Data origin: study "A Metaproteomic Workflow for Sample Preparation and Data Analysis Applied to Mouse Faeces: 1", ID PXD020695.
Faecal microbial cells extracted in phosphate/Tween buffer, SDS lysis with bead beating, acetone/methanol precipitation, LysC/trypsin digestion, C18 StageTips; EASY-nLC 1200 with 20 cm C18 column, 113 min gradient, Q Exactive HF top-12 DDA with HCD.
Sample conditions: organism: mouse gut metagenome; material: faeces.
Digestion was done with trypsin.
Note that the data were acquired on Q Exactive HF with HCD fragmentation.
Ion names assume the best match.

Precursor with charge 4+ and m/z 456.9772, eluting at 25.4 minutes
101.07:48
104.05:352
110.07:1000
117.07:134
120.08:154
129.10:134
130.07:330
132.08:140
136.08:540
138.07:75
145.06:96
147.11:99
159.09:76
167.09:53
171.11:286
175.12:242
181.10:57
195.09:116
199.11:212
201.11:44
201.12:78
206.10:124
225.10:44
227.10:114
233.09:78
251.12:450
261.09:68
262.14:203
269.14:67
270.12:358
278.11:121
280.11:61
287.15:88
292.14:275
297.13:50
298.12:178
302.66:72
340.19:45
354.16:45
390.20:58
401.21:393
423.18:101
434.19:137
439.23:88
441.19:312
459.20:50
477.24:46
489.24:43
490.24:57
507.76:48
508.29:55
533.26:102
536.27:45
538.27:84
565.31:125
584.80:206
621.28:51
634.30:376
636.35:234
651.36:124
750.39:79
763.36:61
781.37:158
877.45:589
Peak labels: 175.12: y1+ | 401.21: y3+ | 201.11: y3++ | 538.27: y4+ | 651.36: y5+ | 877.45: y7+ | 439.23: y7++ | 507.76: y8++ | 536.27: y9++ | 584.80: y10++ | 390.20: y10+++ | 459.20: b4+ | 297.13: b2-H2O+ | 298.12: b2-NH3+ | 354.16: b3-H2O+ | 441.19: b4-H2O+ | 101.07: a1+ | 287.15: a2+ | 292.14: int PGH | 340.19: int PEL | 477.24: int HPEL | 490.24: int PTPGH | 110.07: imm. H | 159.09: imm. W
Sequence: QWGSPTPGHPELHPER
How sure: 99%
Mods: none | Elemental formula: C81H117N25O24 | Theoretical neutral mass: 1823.8703 Da | Precursor error: +5.1 ppm | Explained intensity: 41% | Backbone bonds with an ion: 9 of 15 | Measured neutral mass: 1823.880 Da | Residues the ladder does not order: Q1-S4, P5-T6, P10-E11, P14-E15